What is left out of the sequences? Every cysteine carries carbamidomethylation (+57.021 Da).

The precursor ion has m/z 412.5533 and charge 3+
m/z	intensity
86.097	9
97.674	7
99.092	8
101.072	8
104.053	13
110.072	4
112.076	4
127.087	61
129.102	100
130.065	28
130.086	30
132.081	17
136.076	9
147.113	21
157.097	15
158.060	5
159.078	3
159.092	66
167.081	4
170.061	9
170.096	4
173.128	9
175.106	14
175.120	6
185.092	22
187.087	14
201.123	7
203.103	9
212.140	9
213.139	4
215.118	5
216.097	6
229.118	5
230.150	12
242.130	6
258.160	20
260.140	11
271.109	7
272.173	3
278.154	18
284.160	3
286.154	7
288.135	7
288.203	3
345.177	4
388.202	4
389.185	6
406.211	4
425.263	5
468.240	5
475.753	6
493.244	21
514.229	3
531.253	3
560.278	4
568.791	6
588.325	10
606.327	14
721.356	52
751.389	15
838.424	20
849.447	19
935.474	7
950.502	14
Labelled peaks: y1 = 147.11 | y2 = 278.15 | y3 = 406.21 | y4 = 493.24 | y5 = 606.33 | y6 = 721.36 | y7 = 849.45 | y8 = 950.50 | y8(2+) = 475.75 | y9(2+) = 568.79 | b2 = 286.15 | y1-H2O = 129.10 | y1-NH3 = 130.09 | y3-H2O = 388.20 | y3-NH3 = 389.19 | y5-H2O = 588.33 | y9-NH3(2+) = 560.28 | a2 = 258.16 | internal TKD = 345.18 | internal WTKD = 531.25 | imm(L/I) = 86.10 | imm(Q) = 101.07 | imm(M) = 104.05 | imm(W) = 159.09
Candidate: VWTKDLSQMK, firm, 99%
PTMs: none; Formula: C55H90N14O16S; Calculated monoisotopic mass: 1234.6380 Da; Precursor error: +0.1 ppm; Explained intensity: 54%; Source protein: Chromosome passenger complex (CPC) protein INCENP N terminal (LtaPh_3539500, A0A640KUY9); Protein positions: 43-52; Observed mass: 1234.638 Da; Residues the ladder does not order: none
Probable second peptide in the scan: TTVPSYYHIR (3+), giving y1 = 175.12 | b2 = 203.10 | y2 = 288.20 | y3 = 425.26 | y5 = 751.39 | y6 = 838.42 | y7 = 935.47

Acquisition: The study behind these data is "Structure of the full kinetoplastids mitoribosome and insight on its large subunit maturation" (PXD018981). Species listed for the study: Leishmania tarentolae and Trypanosoma cruzi cruzi. Cleavage enzyme: trypsin. The mass spectrometer used was Q Exactive, with HCD as the fragmentation method.